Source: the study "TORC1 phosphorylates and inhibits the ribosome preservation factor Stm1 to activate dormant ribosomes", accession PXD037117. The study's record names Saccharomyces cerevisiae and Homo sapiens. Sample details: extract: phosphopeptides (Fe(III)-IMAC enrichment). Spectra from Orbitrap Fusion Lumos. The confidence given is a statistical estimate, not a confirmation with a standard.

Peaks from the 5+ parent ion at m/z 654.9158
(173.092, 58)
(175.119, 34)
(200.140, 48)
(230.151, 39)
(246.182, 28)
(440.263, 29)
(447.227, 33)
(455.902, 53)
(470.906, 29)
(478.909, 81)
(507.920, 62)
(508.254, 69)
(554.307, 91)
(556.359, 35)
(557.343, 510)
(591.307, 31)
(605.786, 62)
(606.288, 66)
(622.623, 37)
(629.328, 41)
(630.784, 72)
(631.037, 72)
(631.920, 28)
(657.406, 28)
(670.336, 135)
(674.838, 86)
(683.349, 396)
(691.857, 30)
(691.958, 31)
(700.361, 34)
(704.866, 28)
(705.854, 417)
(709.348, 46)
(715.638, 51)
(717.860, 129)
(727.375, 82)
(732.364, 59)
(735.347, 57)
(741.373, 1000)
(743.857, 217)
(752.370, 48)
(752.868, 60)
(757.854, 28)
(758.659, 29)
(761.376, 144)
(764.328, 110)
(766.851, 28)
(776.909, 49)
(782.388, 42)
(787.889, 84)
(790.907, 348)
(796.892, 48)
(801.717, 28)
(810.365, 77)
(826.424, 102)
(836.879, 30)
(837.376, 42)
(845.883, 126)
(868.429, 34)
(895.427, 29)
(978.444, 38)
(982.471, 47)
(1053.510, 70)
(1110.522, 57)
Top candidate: TAAKGEAAAERPGEAAVASS[Phospho]PSKANGQENGHVK
Certainty: 0.80
Alternatives: TAAKGEAAAERPGEAAVASSPS[Phospho]KANGQENGHVK, 0.15
Localization is not certain.
Labelled peaks, taking the likeliest candidate: 173.09 = b2 | 200.14 = internal AK | 246.18 = y2 | 440.26 = y4 | 447.23 = b14+++ | 455.90 = y13+++ | 470.91 = b15+++ | 554.31 = y5 | 591.31 = y11++ | 606.29 = y30^5 | 629.33 = b7 | 670.34 = b14++ | 674.84 = y13-NH3++ | 683.35 = y6 | 700.36 = b8 | 705.85 = b15++ | 717.86 = y14-H3PO4++ | 732.36 = b16-H2O++ | 741.37 = b16++ | 761.38 = y15-H3PO4++ | 766.85 = y14++ | 782.39 = b17-NH3++ | 790.91 = b17++ | 796.89 = y16-H3PO4++ | 801.72 = b25+++ | 810.37 = y15++ | 826.42 = b18++ | 836.88 = y16-H2O++ | 837.38 = y16-NH3++ | 845.88 = y16++ | 868.43 = y8 | 982.47 = y9 | 1053.51 = y10